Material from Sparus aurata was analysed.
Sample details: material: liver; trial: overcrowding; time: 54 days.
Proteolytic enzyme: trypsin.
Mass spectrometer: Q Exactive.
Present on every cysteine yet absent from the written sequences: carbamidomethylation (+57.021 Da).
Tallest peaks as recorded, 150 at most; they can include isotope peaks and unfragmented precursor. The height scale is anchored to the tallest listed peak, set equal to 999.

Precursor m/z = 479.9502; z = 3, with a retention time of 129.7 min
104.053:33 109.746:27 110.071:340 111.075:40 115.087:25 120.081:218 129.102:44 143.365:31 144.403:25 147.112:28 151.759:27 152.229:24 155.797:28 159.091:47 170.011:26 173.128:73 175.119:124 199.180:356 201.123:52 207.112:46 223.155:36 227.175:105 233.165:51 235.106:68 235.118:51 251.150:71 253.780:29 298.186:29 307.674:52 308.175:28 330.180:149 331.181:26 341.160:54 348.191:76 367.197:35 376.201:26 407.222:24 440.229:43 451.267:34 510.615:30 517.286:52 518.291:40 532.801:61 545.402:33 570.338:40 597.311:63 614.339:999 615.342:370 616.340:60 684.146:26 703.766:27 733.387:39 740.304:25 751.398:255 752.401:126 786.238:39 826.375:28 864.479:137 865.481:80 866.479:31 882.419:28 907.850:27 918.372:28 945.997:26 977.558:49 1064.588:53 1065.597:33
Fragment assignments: {"175.12": "y1", "517.29": "y4", "614.34": "y5", "307.67": "y5++", "751.40": "y6", "376.20": "y6++", "864.48": "y7", "977.56": "y8", "1064.59": "y9", "532.80": "y9++", "227.18": "b2", "597.31": "y5-NH3", "199.18": "a2", "173.13": "internal SL-CO", "201.12": "internal SL", "207.11": "internal FS-CO", "223.16": "internal LH-CO", "235.11": "internal FS", "235.12": "internal HP", "251.15": "internal LH", "330.18": "internal LFS-H2O", "341.16": "internal PGW", "348.19": "internal LFS", "440.23": "internal PGWV", "451.27": "internal SLLH", "110.07": "imm(H)", "120.08": "imm(F)", "159.09": "imm(W)", "111.08": "imm(H) iso1", "308.18": "y5++ iso1", "331.18": "internal LFS-H2O iso1", "615.34": "y5 iso1", "616.34": "y5 iso2", "752.40": "y6 iso1", "865.48": "y7 iso1", "866.48": "y7 iso2", "1065.60": "y9 iso1"}
Plausible peptides:
1. ILFSLLHPGWVR (0.99)
PTMs: none
Monoisotopic mass: 1436.8292 Da
Mass error: -0.3 ppm
Share of listed intensity explained: 83%
Cleavages seen: 8 of 11
Neutral mass: 1436.829 Da
Residues the ladder does not order: G9-V11